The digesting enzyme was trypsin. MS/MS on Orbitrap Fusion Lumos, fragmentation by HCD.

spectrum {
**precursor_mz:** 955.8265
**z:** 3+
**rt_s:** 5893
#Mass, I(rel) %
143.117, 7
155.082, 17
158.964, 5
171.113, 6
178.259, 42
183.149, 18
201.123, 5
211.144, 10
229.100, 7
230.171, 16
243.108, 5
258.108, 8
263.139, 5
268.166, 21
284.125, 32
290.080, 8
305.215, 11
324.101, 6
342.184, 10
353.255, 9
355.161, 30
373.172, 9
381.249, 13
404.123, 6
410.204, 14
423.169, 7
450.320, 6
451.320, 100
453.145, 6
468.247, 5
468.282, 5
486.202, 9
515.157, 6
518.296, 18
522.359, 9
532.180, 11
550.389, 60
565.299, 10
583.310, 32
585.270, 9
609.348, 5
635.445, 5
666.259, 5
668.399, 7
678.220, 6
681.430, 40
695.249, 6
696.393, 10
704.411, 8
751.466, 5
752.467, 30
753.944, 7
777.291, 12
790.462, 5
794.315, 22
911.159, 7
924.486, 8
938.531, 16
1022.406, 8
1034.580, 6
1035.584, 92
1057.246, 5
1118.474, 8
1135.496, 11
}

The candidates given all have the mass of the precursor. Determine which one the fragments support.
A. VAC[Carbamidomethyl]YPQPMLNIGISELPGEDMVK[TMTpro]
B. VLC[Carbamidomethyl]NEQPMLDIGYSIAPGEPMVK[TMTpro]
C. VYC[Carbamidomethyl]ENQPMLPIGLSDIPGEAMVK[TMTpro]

C, peptide VYC[Carbamidomethyl]ENQPMLPIGLSDIPGEAMVK[TMTpro]. b and y ions matched: 4 for A, 3 for B and 13 for C.

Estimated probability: 99%
Identified fragments: 143.117 internal IG-CO, 155.082 internal PG, 171.113 internal IG, 183.149 internal LP-CO, 201.123 internal LS, 211.144 internal LP, 229.100 internal PM, 243.108 internal NQ, 258.108 internal GEA, 263.139 b2, 268.166 internal PIG, 284.125 internal PGE, 290.080 internal C[Carbamidomethyl]E, 305.215 intact tag, 324.101 internal YC[Carbamidomethyl], 342.184 internal PML, 355.161 internal PGEA, 373.172 internal GLSD, 381.249 internal LPIG, 404.123 internal C[Carbamidomethyl]EN, 423.169 b3, 451.320 y1, 453.145 internal YC[Carbamidomethyl]E, 468.282 internal PIGLS, 486.202 internal PGEAM, 518.296 y7(2+), 532.180 internal C[Carbamidomethyl]ENQ, 550.389 y2, 583.310 internal PIGLSD, 585.270 internal PGEAMV, 609.348 internal PMLPIG, 666.259 b5, 681.430 y3, 752.467 y4, 777.291 b6-NH3, 794.315 b6, 938.531 y6, 1022.406 b8, 1035.584 y7, 1118.474 b9-NH3, 1135.496 b9